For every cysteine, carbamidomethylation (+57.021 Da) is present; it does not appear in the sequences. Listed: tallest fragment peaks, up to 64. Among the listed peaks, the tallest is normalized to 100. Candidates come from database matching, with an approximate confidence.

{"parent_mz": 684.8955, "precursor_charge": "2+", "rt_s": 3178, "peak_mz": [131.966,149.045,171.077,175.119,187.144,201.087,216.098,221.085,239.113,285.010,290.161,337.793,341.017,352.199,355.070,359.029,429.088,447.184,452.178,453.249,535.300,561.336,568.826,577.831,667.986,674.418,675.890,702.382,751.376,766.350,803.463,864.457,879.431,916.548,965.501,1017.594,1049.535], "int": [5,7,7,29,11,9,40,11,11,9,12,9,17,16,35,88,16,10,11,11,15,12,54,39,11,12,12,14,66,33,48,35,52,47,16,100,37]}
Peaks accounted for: y1 +R (175.119); y5 (561.336); y6 +I (674.418); y7 +E (803.463); y8 +L (916.548); y9 +T (1017.594); y10²⁺ +H (577.831); b3 +TLH (352.199); b4 +T (453.249); y10-H2O²⁺ (568.826); a2 (187.144); prec-H2O²⁺ (675.890); internal-HT (239.113)
Peptide: TLHTLEIVSVTR [almost certain]
Chemical formula: C60H105N17O19 | Calculated monoisotopic mass: 1367.7773 Da | Cleavages seen: 7 of 11 | Source protein: Obscurin (Obscn, A2AAJ9) | Position in protein: 6263-6274 | Species: Mus musculus | Residues the ladder does not order: T1-L2, V8-T11

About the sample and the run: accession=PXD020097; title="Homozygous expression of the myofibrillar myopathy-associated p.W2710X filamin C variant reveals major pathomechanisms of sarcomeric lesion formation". Taxonomy: Mus musculus. Laser microdissection of type I and II soleus fiber sarcoplasm; formic acid lysis, reduction/alkylation, tryptic digestion; ~200 ng peptides on UltiMate 3000 nano LC coupled to Q Exactive, label-free DDA; Mascot search, spectral counting. Proteolysis was carried out with trypsin. Instrument of acquisition: Q Exactive.